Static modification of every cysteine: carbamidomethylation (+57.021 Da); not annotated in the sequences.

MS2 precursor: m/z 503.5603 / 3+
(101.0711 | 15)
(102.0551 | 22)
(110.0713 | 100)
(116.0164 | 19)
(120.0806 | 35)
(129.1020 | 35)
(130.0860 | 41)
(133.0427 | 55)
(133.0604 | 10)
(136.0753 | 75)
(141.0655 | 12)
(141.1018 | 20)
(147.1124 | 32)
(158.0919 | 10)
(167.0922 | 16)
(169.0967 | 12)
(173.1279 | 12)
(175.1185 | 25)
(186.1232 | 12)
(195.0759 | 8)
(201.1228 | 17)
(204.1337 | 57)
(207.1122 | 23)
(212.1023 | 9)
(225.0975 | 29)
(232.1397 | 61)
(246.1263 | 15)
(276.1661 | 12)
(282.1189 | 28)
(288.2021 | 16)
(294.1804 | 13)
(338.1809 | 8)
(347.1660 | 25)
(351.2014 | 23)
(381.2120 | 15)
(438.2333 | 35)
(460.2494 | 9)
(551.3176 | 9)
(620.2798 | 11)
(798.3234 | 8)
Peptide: no confident match

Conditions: This one is from Rattus norvegicus. Recorded for this sample: method: nanoLC-MS/MS, data-dependent acquisition, label-free. The sample was digested using trypsin.